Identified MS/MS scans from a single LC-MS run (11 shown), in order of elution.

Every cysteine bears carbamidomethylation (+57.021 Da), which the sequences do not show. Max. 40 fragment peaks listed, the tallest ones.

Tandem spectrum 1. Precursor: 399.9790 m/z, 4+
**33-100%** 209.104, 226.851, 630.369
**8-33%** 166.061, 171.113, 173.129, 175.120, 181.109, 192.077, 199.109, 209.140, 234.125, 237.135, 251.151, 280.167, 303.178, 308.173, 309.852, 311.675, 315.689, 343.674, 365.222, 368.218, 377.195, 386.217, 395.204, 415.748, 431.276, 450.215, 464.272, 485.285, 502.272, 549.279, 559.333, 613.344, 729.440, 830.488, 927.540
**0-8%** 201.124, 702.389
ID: AHVSFKPTVAQQRK
Confidence: 99%
Monoisotopic mass: 1595.8896 Da | Cleavages seen: 9 of 13 | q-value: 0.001 | Source protein: Inter-alpha-trypsin inhibitor heavy chain 2 (ITIH2, F7DAF6) | Neutral mass: 1595.887 Da
Peak assignments: b2+ = 209.104, y5+ = 630.369, y8++ = 464.272, internal VA = 171.113, internal TV-CO = 173.129, y7+ = 830.488, b3+ = 308.173, y6+ = 729.440, internal PT = 199.109, internal HV = 237.135, y4+ = 559.333, a2+ = 181.109, internal HV-CO = 209.140, y8+++ = 309.852, y8+ = 927.540, y7++ = 415.748, b4-H2O+ = 377.195, b4+ = 395.204, y3+ = 431.276, y5-NH3+ = 613.344, y5++ = 315.689, y6++ = 365.222, y4++ = 280.167, internal TV = 201.124

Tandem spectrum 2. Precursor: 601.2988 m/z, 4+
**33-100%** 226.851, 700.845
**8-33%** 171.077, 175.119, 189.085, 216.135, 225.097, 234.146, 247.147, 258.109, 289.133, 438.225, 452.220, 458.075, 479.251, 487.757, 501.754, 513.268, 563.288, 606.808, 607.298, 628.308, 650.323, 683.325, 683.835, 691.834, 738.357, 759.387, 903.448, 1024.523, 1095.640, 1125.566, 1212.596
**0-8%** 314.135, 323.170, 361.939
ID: TSSHSKQFVTSSTTFNRGGSASK
Confidence: 90%
Monoisotopic mass: 2401.1622 Da | Cleavages seen: 9 of 22 | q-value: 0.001 | Neutral mass: 2401.166 Da
Peak assignments: y14++ = 700.845, y12++ = 606.808, y13++ = 650.323, y2+ = 234.146, b2-H2O+ = 171.077, y10+ = 1024.523, b2+ = 189.085, y11++ = 563.288, b8++ = 452.220, b7-H2O+ = 738.357, internal SH = 225.097, b6+ = 628.308, y14-H2O++ = 691.834, b3-H2O+ = 258.109, y12+ = 1212.596, y11+ = 1125.566, y2-H2O+ = 216.135, b9++ = 501.754, y8-NH3+ = 759.387, b8+ = 903.448, internal FV = 247.147, y7-NH3++ = 323.170

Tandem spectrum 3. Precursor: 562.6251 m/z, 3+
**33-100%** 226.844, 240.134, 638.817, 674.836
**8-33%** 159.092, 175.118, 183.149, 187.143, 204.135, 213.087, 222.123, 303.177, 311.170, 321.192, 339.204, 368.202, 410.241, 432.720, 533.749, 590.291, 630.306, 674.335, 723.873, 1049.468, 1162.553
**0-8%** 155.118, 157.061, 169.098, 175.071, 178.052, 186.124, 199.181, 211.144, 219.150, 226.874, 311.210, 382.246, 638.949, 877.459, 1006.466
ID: [Gln->pyro-Glu]-QKVAPLSDEFREGAR
Confidence: 99%
Monoisotopic mass: 1684.8533 Da | Cleavages seen: 9 of 14 | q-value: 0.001 | Source protein: Apolipoprotein A-I (APOA1, A0A3Q2KK07) | Neutral mass: 1684.853 Da
Peak assignments: y11++ = 638.817, b2+ = 240.134, y12++ isotope = 674.836, y12++ = 674.335, b3-H2O+ = 321.192, internal PL-CO = 183.149, y13++ = 723.873, y1+ = 175.118, b3+ = 339.204, y7++ = 432.720, y9++ = 533.749, y9-NH3+ = 1049.468, y6++ = 368.202, b2-H2O+ = 222.123, y10++ = 590.291, y3+ = 303.177, y11-NH3++ = 630.306, b4+ = 410.241, y10-NH3+ = 1162.553, a4+ = 382.246, internal PL = 211.144, internal AP = 169.098, a3+ = 311.210

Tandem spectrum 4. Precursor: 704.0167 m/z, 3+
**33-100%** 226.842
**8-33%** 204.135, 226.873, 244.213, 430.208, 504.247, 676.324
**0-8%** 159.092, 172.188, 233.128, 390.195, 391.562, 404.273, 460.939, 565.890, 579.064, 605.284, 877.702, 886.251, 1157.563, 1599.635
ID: KWDPYKQGFGNIATNADGK
Confidence: 90%
Monoisotopic mass: 2109.0280 Da | Cleavages seen: 6 of 18 | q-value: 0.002 | Source protein: Fibrinogen beta chain (FGB, F6PH38) | Neutral mass: 2109.028 Da
Peak assignments: y2+ = 204.135, y7+ = 676.324, b3+ = 430.208, y5+ = 504.247, imm W = 159.092, y6+ = 605.284, y4+ = 390.195

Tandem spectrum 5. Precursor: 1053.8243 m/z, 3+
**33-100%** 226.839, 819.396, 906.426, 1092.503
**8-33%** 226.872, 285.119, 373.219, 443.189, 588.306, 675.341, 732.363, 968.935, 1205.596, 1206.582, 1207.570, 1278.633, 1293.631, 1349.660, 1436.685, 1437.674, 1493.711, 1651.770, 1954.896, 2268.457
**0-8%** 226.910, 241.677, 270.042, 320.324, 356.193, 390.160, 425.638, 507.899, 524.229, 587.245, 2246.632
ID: AGSSGTGSSSKWIAGSSGTGSGSIWSSGSSQPTR
Confidence: 90%
Monoisotopic mass: 3158.4501 Da | Cleavages seen: 13 of 33 | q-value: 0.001 | Neutral mass: 3158.451 Da
Peak assignments: y10+ = 1092.503, y9+ = 906.426, y8+ = 819.396, b13+ = 1206.582, y13+ = 1349.660, y3+ = 373.219, y7+ = 732.363, y11+ = 1205.596, y15+ = 1493.711, b23+ = 1954.896, y17+ = 1651.770, y5+ = 588.306, b6-H2O+ = 443.189, y14+ = 1436.685, b23-H2O++ = 968.935, b4-H2O+ = 285.119, y6+ = 675.341, b8-H2O+ = 587.245, y3-NH3+ = 356.193

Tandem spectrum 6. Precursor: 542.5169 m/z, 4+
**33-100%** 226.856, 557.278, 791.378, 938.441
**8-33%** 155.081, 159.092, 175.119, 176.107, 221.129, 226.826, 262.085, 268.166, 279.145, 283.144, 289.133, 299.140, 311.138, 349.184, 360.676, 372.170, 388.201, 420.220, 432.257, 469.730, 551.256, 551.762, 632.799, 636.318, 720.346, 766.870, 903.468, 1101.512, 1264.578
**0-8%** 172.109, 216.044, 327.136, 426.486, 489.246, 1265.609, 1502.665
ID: FTCKVPGLYYFAYHASSR
Confidence: 99%
Monoisotopic mass: 2166.0357 Da | Cleavages seen: 10 of 17 | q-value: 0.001 | Source protein: Adiponectin A (C1QB, F7BUV8) | Neutral mass: 2166.038 Da
Peak assignments: y7+ = 791.378, y5+ = 557.278, y8+ = 938.441, y6+ = 720.346, internal PG = 155.081, y4+ = 420.220, y9+ = 1101.512, y6++ = 360.676, y8++ = 469.730, internal PGL = 268.166, a2+ = 221.129, y1+ = 175.119, internal YY-CO = 299.140, internal CK = 289.133, b5+ = 636.318, y10+ = 1264.578, y9++ isotope = 551.762, y3+ = 349.184, internal YF-CO = 283.144, y5++ = 279.145, y9++ = 551.256, internal TC = 262.085, internal YF = 311.138, internal AYH = 372.170, b8+ = 903.468, internal CKV = 388.201, y10++ = 632.799, internal TCKV = 489.246, internal YY = 327.136

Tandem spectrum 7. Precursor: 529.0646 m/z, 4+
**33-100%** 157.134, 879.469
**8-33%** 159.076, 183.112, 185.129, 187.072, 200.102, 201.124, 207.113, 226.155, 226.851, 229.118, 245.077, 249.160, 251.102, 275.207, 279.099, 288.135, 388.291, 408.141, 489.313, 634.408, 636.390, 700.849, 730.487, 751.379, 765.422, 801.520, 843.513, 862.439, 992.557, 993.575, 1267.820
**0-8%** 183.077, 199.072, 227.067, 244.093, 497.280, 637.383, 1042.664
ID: LDAQASFLPKQLATQIIKK
Confidence: 90%
Monoisotopic mass: 2112.2307 Da | Cleavages seen: 8 of 18 | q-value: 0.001 | Source protein: Inter-alpha-trypsin inhibitor heavy chain H1 (ITIH1, A0A9L0S1S1) | Neutral mass: 2112.229 Da
Peak assignments: b2+ = 229.118, a2+ = 201.124, y2+ = 275.207, y11++ = 634.408, y15++ = 843.513, y7+ = 801.520, y6+ = 730.487, y11+ = 1267.820, y3+ = 388.291, y9+ = 1042.664

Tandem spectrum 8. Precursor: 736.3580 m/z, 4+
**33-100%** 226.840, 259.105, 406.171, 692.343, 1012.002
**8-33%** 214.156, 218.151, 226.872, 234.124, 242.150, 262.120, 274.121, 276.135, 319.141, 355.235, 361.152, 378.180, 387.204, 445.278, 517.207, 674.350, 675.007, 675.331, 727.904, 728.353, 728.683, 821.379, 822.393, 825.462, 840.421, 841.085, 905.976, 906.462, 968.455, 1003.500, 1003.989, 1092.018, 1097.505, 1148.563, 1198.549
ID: SGNFQLLCPDGTRKAVTEFESCNLAK
Confidence: 99%
Monoisotopic mass: 2941.4062 Da | Cleavages seen: 12 of 25 | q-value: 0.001 | Source protein: Transferrin (O97966) | Neutral mass: 2941.403 Da
Peak assignments: y18++ = 1012.002, b3+ = 259.105, y6+ = 692.343, b4+ = 406.171, internal FQ = 276.135, y19+++ isotope = 728.683, y8+ = 968.455, y2+ = 218.151, internal LC = 274.121, y19++ = 1092.018, y7+ = 821.379, internal NF-CO = 234.124, internal QL-CO = 214.156, y20++ = 1148.563, y19+++ = 728.353, internal QL = 242.150, y10+ = 1198.549, y18+++ = 675.007, a4+ = 378.180, y9+ = 1097.505, y18-NH3++ = 1003.500, b5-NH3+ = 517.207, internal QLL = 355.235, internal GNF = 319.141, internal NF = 262.120, y4+ = 445.278

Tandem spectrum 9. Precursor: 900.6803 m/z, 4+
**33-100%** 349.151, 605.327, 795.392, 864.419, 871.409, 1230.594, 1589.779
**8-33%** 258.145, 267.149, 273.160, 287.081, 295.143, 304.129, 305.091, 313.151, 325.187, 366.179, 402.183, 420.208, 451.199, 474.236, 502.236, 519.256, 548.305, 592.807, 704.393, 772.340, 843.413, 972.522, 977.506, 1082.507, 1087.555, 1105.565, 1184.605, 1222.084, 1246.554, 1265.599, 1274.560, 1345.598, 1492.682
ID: AVSNFFAGSCVPCADRTAVPNLCQLCVGKGTDK
Confidence: 90%
Monoisotopic mass: 3598.6789 Da | Cleavages seen: 12 of 32 | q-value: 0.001 | Source protein: Serotransferrin (TF, P27425) | Neutral mass: 3598.692 Da
Peak assignments: y22++ = 1230.594, internal SNF = 349.151, y6+ = 605.327, y14+ = 1589.779, y8+ = 864.419, y14++ = 795.392, y4+ = 420.208, y11+ = 1265.599, internal GSC-H2O = 287.081, y9+ = 977.506, internal FF-CO = 267.149, b5+ = 519.256, y7+ = 704.393, internal GSC = 305.091, internal PNL = 325.187, y22-NH3++ = 1222.084, y10+ = 1105.565, y10-H2O+ = 1087.555, internal FF = 295.143, internal LCQ = 402.183, b5-NH3+ = 502.236, y5+ = 548.305, internal FFA = 366.179, b3+ = 258.145

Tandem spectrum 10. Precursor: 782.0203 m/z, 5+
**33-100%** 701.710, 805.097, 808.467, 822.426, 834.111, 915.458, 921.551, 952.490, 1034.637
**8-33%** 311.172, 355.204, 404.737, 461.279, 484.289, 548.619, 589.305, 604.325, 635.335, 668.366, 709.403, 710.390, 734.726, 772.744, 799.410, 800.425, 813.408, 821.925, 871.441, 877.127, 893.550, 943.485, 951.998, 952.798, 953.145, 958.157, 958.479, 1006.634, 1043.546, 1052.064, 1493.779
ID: VEVRPQVLIQDESPNVTVFIPPRDAFTGPGQRTSR
Confidence: 90%
Monoisotopic mass: 3905.0548 Da | Cleavages seen: 15 of 34 | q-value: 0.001 | Source protein: Ig mu chain C region (IGHM, A0A3Q2H908) | Neutral mass: 3905.065 Da
Peak assignments: y22+++ = 805.097, b8+ = 921.551, b7+ = 808.467, y23+++ = 834.111, b9+ = 1034.637, y19+++ = 701.710, y25+++ = 915.458, y15++ isotope = 822.426, y15-NH3++ = 813.408, b6+ = 709.403, b8++ = 461.279, y15++ = 821.925, y19++ = 1052.064, y24+++ = 877.127, b7++ = 404.737, y11++ = 589.305, y21+++ = 772.744, y17-NH3++ = 943.485, internal PNV = 311.172, y17++ = 951.998, y19-NH3++ = 1043.546, y20+++ = 734.726, b6++ = 355.204, b13+ = 1493.779, y26+++ = 958.157, b4+ = 484.289

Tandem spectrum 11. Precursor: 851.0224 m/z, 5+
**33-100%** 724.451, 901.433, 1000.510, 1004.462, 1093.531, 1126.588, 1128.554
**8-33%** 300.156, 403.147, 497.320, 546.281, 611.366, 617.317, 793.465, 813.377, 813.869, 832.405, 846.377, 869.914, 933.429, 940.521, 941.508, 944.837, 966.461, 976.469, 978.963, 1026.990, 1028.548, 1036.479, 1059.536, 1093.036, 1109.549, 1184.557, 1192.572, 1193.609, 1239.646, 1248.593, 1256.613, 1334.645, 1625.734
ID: RQLVGGISEADISEQGVQQALDFALSEYNKASNDAFHSR
Confidence: 99%
Monoisotopic mass: 4250.0628 Da | Cleavages seen: 20 of 38 | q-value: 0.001 | Source protein: Cystatin C (CST3, A0A3Q2I5T2) | Neutral mass: 4250.076 Da
Peak assignments: b11+ = 1126.588, b7+ = 724.451, y9+ = 1004.462, y20++ = 1128.554, y19++ isotope = 1093.531, y18++ = 1036.479, y5+ = 617.317, y8+ = 933.429, b9+ = 940.521, b6+ = 611.366, b4+ = 497.320, y21++ = 1192.572, y14++ = 813.377, b12+ = 1239.646, y22++ = 1256.613, y15++ = 869.914, internal SEAD = 403.147, y5-H2O++ = 300.156, y19++ = 1093.036, b8-H2O+ = 793.465, y14+ = 1625.734, b11-NH3+ = 1109.549, y24++ = 1334.645, y17++ = 978.963, y4+ = 546.281, y7+ = 846.377

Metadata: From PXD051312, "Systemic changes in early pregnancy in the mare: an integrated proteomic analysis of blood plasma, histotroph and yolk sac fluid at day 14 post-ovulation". Organism of origin: Equus caballus. The study examines systemic proteome changes in early equine pregnancy by comparing blood plasma from pregnant and non-pregnant Thoroughbred mares at day 14 after ovulation. Plasma results were aligned with proteomes of uterine fluid (histotroph) and conceptus yolk sac fluid from 14-day pregnant mares. Plasma lysed in Na2CO3 with inhibitors, sonicated, urea/thiourea denatured, reduced (DTT), alkylated (iodoacetamide), Lys-C/trypsin digested, lipids precipitated with formic acid, desalted; processed in batches of 12; LC-MS/MS on Orbitrap (Exactive Plus / Exploris 480). Recorded for this sample: health: non-pregnant; time: day 14 post-ovulation. Proteins were cut into peptides with trypsin. Fragmentation: HCD.